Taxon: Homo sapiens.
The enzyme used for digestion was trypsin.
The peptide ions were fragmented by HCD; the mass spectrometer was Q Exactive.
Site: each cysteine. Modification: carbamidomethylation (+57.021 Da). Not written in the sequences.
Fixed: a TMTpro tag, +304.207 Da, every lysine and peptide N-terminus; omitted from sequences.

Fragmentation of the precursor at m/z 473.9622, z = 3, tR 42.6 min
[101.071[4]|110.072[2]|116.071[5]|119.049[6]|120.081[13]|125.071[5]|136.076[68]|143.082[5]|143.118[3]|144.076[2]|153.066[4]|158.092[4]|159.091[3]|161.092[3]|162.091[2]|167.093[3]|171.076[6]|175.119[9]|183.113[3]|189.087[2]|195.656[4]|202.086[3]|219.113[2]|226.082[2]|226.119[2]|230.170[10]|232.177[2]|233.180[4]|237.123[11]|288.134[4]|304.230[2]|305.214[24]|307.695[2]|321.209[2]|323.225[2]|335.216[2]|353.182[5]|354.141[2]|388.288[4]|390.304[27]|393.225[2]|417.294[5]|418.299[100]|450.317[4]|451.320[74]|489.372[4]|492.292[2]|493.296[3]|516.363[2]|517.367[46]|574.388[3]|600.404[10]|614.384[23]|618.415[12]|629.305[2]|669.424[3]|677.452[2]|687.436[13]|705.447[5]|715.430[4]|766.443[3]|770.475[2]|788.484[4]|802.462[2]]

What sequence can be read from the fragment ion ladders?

The uncharged mass of the precursor at m/z 473.9622 (3+) is 1418.865 Da.

In the y series, reading runs from the C-terminus and begins at water plus a proton (19.018):
y1 451.320: +432.302 = K(+304.21)
y2 614.384: +163.064 = Y
y3 715.430: +101.046 = T
y4 802.462: +87.032 = S
Gap between the last y ion and the whole peptide (MH+): 617.41 = unidentified residues

Beginning at a proton (1.007), read the b ions from the N-terminus:
b1 418.299: +417.292 = L/I with the terminal +304.21
b2 517.367: +99.068 = V
b3 618.415: +101.048 = T
b4 705.447: +87.032 = S
Step from the last b ion to MH+ less water: 696.41 = unidentified residues

IVTSTYK matches; calculated mass 1418.863 Da. The steps do not tell L from I, so the letters chosen there are not shown by the ladders.

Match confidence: very high, 99%
What each peak is:
Imm-Y: 136.076
internal TS-CO: 161.092
internal TS-H2O: 171.076
internal TS: 189.087
cleaved tag: 305.214
y2++: 307.695
a1: 390.304
y4-NH3++: 393.225
b1: 418.299
y1: 451.320
a2: 489.372
b2: 517.367
b3-H2O: 600.404
y2: 614.384
b3: 618.415
a4: 677.452
b4-H2O: 687.436
b4: 705.447
y3: 715.430
b5-H2O: 788.484
y4: 802.462